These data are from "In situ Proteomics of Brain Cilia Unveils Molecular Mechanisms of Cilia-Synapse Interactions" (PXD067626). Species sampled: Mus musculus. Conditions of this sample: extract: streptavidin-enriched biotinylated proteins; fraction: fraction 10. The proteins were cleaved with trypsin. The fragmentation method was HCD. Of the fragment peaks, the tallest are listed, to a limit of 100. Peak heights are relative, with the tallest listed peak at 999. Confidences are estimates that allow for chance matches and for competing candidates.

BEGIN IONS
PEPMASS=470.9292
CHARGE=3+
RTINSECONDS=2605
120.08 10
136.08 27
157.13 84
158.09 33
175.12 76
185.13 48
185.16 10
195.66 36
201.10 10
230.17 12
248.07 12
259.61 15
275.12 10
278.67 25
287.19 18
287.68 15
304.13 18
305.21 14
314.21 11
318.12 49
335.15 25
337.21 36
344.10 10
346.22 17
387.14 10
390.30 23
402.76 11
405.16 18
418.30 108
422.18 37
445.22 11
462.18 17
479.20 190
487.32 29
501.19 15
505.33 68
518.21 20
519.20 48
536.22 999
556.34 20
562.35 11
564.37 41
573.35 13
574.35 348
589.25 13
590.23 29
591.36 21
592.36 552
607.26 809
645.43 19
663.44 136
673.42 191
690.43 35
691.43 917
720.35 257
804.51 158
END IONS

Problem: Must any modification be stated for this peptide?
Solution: Yes. On the peptide: a TMTpro tag on the N-terminus and carbamidomethylation on C10.

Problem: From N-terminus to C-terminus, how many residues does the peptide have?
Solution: 11 amino acid residues.

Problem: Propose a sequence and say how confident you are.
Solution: [TMTpro]-ISSVLAGGSC[Carbamidomethyl]R
How sure: 99%
Close rivals: n/a

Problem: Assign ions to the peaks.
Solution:
y1 +R 175.12
y2 +C[Carbamidomethyl] 335.15
y3 +S 422.18
y4 +G 479.20
y5 +G 536.22
y6 +A 607.26
y6 2+ 304.13
y7 +L 720.35
b1 +[TMTpro]-I 418.30
b2 +S 505.33
b3 +S 592.36
b4 +V 691.43
b5 +L 804.51
y1-NH3 158.09
y2-NH3 318.12
y3-NH3 405.16
y4-NH3 462.18
y5-H2O 518.21
y5-NH3 519.20
y5-H2O 2+ 259.61
y6-H2O 589.25
y6-NH3 590.23
y9-NH3 2+ 445.22
b2-H2O 487.32
b3-H2O 574.35
b4-H2O 673.42
a1 390.30
a3 564.37
a4 663.44
internal-LA-CO 157.13
internal-LA 185.13
internal-SC[Carbamidomethyl] 248.07
cleaved tag 305.21

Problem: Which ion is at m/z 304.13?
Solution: For m/z 304.13, the assignment is y6 2+: the last 6 residues (AGGSCR), charge 2+.

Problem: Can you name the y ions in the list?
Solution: y1, y2, y3, y4, y5, y6 and y7.

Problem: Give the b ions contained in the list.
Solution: b1, b2, b3, b4 and b5.